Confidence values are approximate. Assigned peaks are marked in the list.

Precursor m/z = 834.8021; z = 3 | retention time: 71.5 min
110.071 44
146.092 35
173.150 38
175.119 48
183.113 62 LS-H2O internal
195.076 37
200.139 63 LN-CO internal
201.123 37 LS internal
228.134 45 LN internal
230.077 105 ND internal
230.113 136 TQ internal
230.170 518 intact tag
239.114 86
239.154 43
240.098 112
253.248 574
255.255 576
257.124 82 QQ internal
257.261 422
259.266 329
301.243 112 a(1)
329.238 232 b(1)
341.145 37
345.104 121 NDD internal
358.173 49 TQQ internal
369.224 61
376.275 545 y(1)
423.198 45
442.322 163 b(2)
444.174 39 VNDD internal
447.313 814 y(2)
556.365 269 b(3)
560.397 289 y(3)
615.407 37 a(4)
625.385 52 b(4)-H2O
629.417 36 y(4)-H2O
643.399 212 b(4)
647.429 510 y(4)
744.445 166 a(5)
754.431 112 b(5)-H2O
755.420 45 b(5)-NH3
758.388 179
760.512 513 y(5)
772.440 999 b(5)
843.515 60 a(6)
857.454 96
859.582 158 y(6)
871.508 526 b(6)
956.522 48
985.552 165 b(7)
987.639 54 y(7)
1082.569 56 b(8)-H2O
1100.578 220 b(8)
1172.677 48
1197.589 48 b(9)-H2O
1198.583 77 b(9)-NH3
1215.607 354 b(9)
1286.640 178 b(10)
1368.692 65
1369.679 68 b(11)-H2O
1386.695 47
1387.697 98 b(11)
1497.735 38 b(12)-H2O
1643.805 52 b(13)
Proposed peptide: [+229.1629]-VLNSEVNDDATQQVLSLAK[+229.1629] 99%
PTMs: a TMT 6/10/11-plex tag on the N-terminus and a TMT 6/10/11-plex tag on K19
Molecular formula: C102[13C]8H186N26[15N]2O37
Mass error: +4.1 ppm
Explained intensity: 74%
Protein: ATP-dependent (S)-NAD(P)H-hydrate dehydratase (KIW84_014939, A0A9D5H090)
Organism: Pisum sativum
Measured neutral mass: 2501.384 Da
Residues whose order the peaks leave open: none

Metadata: Origin (species): Lathyrus oleraceus subsp. oleraceus. Experimental condition: material: seed protein isolate. Protein cleavage by trypsin. For these measurements the instrument was Q Exactive.